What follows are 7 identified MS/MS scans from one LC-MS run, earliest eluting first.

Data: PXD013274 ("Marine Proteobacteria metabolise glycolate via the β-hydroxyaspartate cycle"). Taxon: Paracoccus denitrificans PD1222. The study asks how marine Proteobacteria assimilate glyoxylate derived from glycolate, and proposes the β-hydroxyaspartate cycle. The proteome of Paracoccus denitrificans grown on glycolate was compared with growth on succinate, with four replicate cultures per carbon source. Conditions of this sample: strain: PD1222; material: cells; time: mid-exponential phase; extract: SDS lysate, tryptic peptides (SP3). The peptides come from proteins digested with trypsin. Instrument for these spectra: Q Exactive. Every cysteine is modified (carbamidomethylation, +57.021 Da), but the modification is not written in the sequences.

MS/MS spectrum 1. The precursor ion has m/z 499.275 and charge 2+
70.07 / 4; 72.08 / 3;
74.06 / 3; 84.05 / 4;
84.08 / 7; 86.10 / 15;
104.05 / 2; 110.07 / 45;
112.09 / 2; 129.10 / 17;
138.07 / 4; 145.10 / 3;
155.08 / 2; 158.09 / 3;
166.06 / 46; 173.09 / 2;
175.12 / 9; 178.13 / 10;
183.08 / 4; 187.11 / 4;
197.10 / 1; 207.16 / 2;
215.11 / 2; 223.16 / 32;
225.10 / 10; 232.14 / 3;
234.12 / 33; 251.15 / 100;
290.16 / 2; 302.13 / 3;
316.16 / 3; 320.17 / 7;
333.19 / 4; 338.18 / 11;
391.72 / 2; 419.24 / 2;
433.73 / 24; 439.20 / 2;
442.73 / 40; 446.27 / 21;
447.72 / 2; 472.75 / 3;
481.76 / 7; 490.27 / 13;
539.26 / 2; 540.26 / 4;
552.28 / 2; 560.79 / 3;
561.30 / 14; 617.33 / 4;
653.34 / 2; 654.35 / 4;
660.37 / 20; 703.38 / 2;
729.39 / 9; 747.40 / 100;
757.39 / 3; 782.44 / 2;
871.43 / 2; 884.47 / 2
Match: LHSVDITGR, near certain, 99%
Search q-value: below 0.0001
Source protein: Tol-Pal system protein TolB (tolB, A1AZV4)
Residues whose order the peaks leave open: none
Annotation: 251.15 b2 | 747.40 y7 | 110.07 imm(H) | 442.73 y8(2+) | 223.16 a2 | 433.73 y8-18(2+) | 446.27 y4 | 660.37 y6 | 86.10 imm(L/I) | 561.30 y5 | 490.27 precursor-18(2+) | 338.18 b3 | 225.10 HS internal | 175.12 y1 | 729.39 y7-18 | 320.17 b3-18 | 333.19 y3 | 187.11 SV internal | 316.16 y3-17 | 158.09 y1-17 | 72.08 imm(V) | 232.14 y2 | 302.13 SVD internal | 74.06 imm(T) | 112.09 imm(R-17) | 215.11 y2-17 | 884.47 y8 | 552.28 b5 | 439.20 HSVD internal | 419.24 b4-18 | 197.10 HS-28 internal

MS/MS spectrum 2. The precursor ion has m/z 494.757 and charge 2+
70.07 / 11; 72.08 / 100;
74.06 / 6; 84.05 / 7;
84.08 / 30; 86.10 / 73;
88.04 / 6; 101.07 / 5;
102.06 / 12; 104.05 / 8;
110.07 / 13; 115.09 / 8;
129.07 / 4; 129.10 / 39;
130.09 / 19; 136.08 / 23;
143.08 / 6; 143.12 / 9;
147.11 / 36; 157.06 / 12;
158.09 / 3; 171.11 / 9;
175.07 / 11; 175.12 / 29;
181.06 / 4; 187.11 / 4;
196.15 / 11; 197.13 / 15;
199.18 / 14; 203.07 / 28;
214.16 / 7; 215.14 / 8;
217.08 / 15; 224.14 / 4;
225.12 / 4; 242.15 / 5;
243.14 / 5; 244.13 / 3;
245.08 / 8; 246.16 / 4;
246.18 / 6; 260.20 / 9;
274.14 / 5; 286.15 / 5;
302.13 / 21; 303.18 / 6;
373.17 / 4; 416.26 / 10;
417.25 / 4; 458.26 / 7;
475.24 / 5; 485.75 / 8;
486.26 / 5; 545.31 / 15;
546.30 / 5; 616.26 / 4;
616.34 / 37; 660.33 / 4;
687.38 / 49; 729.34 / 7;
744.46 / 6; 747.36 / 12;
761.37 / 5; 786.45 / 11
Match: SDVAAEIQR, near certain, 99%
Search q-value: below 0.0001
Source protein: Cbb3-type cytochrome c oxidase subunit CcoP (ccoP, A1B348)
Residues whose order the peaks leave open: S1-D2
Annotation: 72.08 imm(V) | 86.10 imm(L/I) | 687.38 y6 | 616.34 y5 | 175.12 y1 | 203.07 b2 | 302.13 b3 | 545.31 y4 | 102.06 imm(E) | 175.07 a2 | 786.45 y7 | 416.26 y3 | 171.11 VA internal | 143.12 VA-28 internal | 485.75 precursor-18(2+) | 115.09 AA-28 internal | 215.14 EI-28 internal | 84.05 imm(E-18) | 214.16 IQ-28 internal | 143.08 AA internal | 88.04 imm(D) | 303.18 y2 | 242.15 IQ internal | 101.07 imm(Q) | 274.14 a3 | 286.15 y2-17 | 243.14 EI internal | 225.12 EI-18 internal | 373.17 b4 | 158.09 y1-17

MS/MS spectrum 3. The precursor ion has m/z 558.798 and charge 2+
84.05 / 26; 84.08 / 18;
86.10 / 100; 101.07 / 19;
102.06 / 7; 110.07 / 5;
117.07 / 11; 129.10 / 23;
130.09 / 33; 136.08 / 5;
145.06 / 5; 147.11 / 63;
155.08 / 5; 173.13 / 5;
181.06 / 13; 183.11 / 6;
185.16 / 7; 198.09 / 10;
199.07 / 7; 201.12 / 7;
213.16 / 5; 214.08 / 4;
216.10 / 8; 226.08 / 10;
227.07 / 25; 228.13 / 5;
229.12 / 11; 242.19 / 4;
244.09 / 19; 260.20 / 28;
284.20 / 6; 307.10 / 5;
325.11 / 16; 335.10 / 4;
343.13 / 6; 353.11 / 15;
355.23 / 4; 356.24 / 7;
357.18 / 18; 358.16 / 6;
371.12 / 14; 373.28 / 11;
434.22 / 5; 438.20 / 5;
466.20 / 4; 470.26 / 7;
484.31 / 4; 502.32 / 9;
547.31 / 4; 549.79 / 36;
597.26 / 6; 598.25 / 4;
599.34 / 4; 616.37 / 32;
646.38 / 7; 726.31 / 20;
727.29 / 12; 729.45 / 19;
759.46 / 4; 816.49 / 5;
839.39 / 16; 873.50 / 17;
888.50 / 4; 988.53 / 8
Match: QDGSLNELIK, near certain, 99%
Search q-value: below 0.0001
Source protein: Amino acid ABC transporter substrate-binding protein, PAAT family (Pden_3705, A1B8C8)
Residues whose order the peaks leave open: none
Annotation: 86.10 imm(L/I) | 147.11 y1 | 549.79 precursor-18(2+) | 130.09 y1-17 | 616.37 y5 | 260.20 y2 | 84.05 imm(E-18) | 227.07 b2-17 | 129.10 y1-18 | 726.31 b7-18 | 244.09 b2 | 729.45 y6 | 101.07 a1 | 84.08 imm(K-17) | 357.18 LNE internal | 873.50 y8 | 839.39 b8-18 | 371.12 b4-17 | 727.29 b7-17 | 117.07 GS-28 internal | 373.28 y3 | 226.08 b2-18 | 502.32 y4 | 216.10 a2 | 988.53 y9 | 102.06 imm(E) | 201.12 SL internal | 470.26 LNEL internal | 183.11 SL-18 internal | 597.26 b6-18 | 173.13 SL-28 internal | 816.49 y7 | 228.13 LN internal | 145.06 GS internal | 242.19 y2-18 | 484.31 y4-18 | 599.34 y5-17

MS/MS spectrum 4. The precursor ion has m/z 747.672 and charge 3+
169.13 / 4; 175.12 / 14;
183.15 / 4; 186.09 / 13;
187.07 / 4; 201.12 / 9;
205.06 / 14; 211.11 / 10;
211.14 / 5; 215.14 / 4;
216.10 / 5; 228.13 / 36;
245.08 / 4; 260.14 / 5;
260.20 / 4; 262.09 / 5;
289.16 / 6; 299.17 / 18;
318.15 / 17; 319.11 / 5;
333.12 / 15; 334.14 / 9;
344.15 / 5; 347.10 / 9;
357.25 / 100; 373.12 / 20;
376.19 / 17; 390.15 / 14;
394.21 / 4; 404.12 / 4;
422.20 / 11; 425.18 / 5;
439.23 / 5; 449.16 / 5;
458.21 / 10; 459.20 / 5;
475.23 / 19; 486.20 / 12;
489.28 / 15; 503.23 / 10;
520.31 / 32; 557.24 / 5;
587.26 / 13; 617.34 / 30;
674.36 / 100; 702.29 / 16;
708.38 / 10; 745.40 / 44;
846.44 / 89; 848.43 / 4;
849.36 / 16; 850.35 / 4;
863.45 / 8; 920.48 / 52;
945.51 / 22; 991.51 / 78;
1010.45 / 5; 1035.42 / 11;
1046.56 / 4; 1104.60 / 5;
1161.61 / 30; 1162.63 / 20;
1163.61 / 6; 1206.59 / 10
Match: VQACGADFADCTVTAGGAISNR, near certain, 99%
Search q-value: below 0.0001
Source protein: Pyruvate kinase (Pden_2276, A1B4C4)
Residues whose order the peaks leave open: V1-Q2, G5-A6, A9-D10, G17-A18
Annotation: 674.36 y7 | 846.44 y9 | 745.40 y8 | 228.13 b2 | 617.34 y6 | 945.51 y10 | 299.17 b3 | 376.19 y3 | 849.36 b8 | 702.29 b7 | 489.28 y4 | 175.12 y1 | 587.26 b6 | 186.09 AGG internal | 1035.42 b10 | 1206.59 y12 | 211.11 b2-17 | 334.14 ADF internal | 201.12 TV internal | 347.10 ADC internal | 289.16 y2 | 459.20 b4 | 262.09 CT internal | 449.16 DFAD internal | 404.12 CGAD internal | 187.07 AD internal | 1046.56 y11

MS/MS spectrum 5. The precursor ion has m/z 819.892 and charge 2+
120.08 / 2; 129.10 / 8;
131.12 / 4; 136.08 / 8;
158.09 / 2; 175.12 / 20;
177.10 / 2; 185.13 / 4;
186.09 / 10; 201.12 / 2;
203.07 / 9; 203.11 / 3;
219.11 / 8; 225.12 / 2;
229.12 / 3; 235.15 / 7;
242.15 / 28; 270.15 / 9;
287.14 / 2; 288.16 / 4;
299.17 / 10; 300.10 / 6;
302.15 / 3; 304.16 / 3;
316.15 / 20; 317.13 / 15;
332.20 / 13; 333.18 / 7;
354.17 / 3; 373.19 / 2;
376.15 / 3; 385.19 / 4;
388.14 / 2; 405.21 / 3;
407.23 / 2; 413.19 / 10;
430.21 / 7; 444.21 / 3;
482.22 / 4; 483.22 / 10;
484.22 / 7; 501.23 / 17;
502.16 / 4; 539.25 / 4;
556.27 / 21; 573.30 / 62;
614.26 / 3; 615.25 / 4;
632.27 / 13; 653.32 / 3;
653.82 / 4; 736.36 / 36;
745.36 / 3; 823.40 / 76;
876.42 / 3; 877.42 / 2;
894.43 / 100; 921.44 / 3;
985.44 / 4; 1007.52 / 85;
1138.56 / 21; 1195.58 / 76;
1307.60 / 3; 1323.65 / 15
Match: SDIQGMLASYPATER, near certain, 99%
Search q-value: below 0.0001
Source protein: tRNA modification GTPase MnmE (mnmE, A1AXX6)
Residues whose order the peaks leave open: S1-D2, P11-A12
Annotation: 894.43 y8 | 1007.52 y9 | 1195.58 y11 | 823.40 y7 | 573.30 y5 | 736.36 y6 | 242.15 IQ internal | 1138.56 y10 | 556.27 y5-17 | 175.12 y1 | 316.15 b3 | 501.23 b5 | 317.13 QGM internal | 1323.65 y12 | 632.27 b6 | 299.17 IQG internal | 483.22 b5-18 | 186.09 QG internal | 203.07 b2 | 270.15 PAT internal | 136.08 imm(Y) | 430.21 IQGM internal | 615.25 b6-17 | 185.13 LA internal | 288.16 a3 | 653.82 y12-18(2+) M+1 | 614.26 b6-18 | 653.32 y12-18(2+) | 444.21 b4 | 405.21 y3 | 745.36 b7 | 304.16 y2 | 302.15 GML internal | 229.12 DI internal | 876.42 y8-18 | 201.12 DI-28 internal | 287.14 y2-17 | 158.09 y1-17

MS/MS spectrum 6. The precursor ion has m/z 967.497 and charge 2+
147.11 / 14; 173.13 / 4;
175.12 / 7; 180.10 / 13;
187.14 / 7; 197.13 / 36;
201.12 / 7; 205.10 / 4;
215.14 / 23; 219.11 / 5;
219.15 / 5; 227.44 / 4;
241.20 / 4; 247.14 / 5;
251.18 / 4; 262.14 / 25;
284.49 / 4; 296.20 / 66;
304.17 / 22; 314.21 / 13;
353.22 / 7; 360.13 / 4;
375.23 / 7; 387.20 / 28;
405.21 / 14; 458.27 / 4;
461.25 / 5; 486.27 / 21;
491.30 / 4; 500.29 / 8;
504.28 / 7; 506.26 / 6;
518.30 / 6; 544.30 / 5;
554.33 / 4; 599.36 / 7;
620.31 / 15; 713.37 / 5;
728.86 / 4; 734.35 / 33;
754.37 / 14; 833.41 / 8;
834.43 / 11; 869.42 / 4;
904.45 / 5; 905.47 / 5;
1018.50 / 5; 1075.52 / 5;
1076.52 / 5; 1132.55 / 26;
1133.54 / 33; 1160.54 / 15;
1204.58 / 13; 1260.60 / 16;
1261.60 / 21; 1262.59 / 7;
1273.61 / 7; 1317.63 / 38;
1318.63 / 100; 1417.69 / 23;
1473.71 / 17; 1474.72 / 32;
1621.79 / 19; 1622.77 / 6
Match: ITVFGVGGAGGNAVNNMIDK, near certain, 99%
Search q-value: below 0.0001
Source protein: Cell division protein FtsZ (ftsZ, A1BAK7)
Residues whose order the peaks leave open: I1-T2, G8-A9, M17-I18
Annotation: 296.20 b3-18 | 1317.63 y14 | 197.13 b2-18 | 734.35 y6 | 1132.55 y11 | 262.14 y2 | 215.14 b2 | 304.17 VFG internal | 1261.60 y13 M+1 | 1473.71 y16 | 1260.60 y13 | 620.31 y5 | 147.11 y1 | 405.21 TVFG internal | 314.21 b3 | 833.41 y7 | 500.29 b5-18 | 599.36 b6-18 | 201.12 TV internal | 187.14 a2 | 506.26 y4 | 518.30 b5 | 904.45 y8 | 247.14 VF internal | 1076.52 y10 M+1 | 1018.50 y9 | 1075.52 y10 | 219.15 VF-28 internal | 728.86 y16-17(2+) | 205.10 FG internal | 173.13 TV-28 internal

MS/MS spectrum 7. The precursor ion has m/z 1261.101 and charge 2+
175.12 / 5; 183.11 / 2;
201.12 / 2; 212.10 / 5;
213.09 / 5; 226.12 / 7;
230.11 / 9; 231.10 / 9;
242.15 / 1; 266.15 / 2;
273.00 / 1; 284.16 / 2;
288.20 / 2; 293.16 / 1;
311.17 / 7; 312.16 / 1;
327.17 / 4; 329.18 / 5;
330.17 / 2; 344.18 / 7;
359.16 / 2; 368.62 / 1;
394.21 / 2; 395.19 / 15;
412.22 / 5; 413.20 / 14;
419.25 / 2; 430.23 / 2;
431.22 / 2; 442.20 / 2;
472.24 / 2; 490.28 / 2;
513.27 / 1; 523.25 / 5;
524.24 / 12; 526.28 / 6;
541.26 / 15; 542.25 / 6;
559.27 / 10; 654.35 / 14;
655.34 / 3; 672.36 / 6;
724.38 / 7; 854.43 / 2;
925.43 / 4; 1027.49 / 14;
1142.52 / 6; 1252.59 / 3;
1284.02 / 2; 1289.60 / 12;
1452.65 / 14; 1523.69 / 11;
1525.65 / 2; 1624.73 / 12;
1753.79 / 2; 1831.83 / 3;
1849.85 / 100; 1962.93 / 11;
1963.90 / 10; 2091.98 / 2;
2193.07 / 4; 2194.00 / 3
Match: QTVTELPQTAYFDSSESFAMIR, near certain, 99%
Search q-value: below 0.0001
Source protein: Butyryl-CoA:acetate CoA transferase (Pden_4684, A1BB51)
Residues whose order the peaks leave open: Q1-T2, P7-Q8, S14-E16, S17-F18
Annotation: 1849.85 y16 | 541.26 b5-18 | 413.20 b4-17 | 1027.49 y9 | 654.35 b6-18 | 1452.65 y12 | 1289.60 y11 | 1624.73 y14 | 1962.93 y17 | 1523.69 y13 | 559.27 b5 | 231.10 TE internal | 230.11 b2 | 344.18 TEL internal | 724.38 y6 | 226.12 PQ internal | 311.17 b3-18 | 1142.52 y10 | 672.36 b6 | 542.25 b5-17 | 212.10 b2-18 | 213.09 b2-17 | 329.18 b3 | 175.12 y1 | 412.22 b4-18 | 327.17 PQT internal | 925.43 y16(2+) | 1831.83 y16-18 | 1252.59 precursor-17(2+) | 655.34 b6-17 | 430.23 b4 | 490.28 y4 | 183.11 TV-18 internal | 330.17 VTE internal | 201.12 TV internal | 2091.98 y18 | 431.22 TVTE internal | 288.20 y2 | 419.25 y3 | 312.16 b3-17